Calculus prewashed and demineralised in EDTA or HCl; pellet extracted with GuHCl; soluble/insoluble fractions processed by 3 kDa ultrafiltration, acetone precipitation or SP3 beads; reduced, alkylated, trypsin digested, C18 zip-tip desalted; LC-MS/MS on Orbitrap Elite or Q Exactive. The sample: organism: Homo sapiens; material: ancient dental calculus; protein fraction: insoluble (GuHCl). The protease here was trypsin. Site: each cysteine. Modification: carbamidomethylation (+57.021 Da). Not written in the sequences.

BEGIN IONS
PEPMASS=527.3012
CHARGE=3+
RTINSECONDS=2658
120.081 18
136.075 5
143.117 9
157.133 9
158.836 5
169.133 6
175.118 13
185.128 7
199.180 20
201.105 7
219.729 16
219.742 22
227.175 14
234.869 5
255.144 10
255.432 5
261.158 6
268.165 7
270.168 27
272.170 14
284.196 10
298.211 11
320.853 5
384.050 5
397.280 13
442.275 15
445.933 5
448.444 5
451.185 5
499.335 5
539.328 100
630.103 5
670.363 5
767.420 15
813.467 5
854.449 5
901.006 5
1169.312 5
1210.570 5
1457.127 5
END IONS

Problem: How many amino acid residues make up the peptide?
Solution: The peptide has 15 residues.

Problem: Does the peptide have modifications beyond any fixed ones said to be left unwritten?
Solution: The answer is no.

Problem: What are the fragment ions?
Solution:
175.118 y1+ +R
272.170 y2+ +P
442.275 y4+ +GI
539.328 y5+ +P
270.168 y5++
670.363 y6+ +M
767.420 y7+ +P
854.449 y8+ +S
284.196 b3+ +IVA
813.467 b8+
255.144 y2-NH3+
268.165 int PGI

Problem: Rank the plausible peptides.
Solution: IVAVLTESPMPGIPR
Confidence: 98%

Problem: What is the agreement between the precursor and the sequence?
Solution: Taking 527.3007 as the calculated m/z, the error equals +0.9 ppm.

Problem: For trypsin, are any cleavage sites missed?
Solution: None.